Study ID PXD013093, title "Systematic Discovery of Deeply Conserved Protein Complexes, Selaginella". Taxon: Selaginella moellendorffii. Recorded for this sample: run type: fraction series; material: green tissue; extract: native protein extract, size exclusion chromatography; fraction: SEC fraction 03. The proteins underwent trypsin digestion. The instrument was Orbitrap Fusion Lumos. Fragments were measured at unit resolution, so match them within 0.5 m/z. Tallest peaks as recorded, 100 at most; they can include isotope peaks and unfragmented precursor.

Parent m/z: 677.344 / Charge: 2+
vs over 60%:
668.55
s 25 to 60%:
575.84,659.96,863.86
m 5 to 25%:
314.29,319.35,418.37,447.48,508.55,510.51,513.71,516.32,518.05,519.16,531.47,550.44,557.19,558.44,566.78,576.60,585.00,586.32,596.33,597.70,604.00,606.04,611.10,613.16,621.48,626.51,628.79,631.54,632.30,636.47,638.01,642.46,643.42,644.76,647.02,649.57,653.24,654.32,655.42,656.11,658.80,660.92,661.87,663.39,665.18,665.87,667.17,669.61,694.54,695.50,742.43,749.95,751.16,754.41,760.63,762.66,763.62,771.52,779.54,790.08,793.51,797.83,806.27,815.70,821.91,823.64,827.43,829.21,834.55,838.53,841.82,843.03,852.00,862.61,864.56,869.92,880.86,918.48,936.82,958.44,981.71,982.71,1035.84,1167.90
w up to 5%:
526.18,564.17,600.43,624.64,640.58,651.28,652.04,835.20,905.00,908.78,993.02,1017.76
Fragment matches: [(319.35, "y3 +SGR"), (418.37, "y4 +V"), (531.47, "y5 +I"), (694.54, "y6 +Y"), (981.71, "y8 +TW"), (823.64, "b7"), (1035.84, "b9 +IV"), (862.61, "y7-H2O"), (642.46, "b6-H2O"), (918.48, "b8-H2O"), (1017.76, "b9-H2O"), (668.55, "precursor-H2O^2"), (695.50, "y6 13C"), (982.71, "y8 13C")]
Best match: VSGETWYIVSGR
Confidence: very high
Elemental formula: C61H92N16O19; Calculated monoisotopic mass: 1352.6725 Da; Precursor neutral mass: 1352.673 Da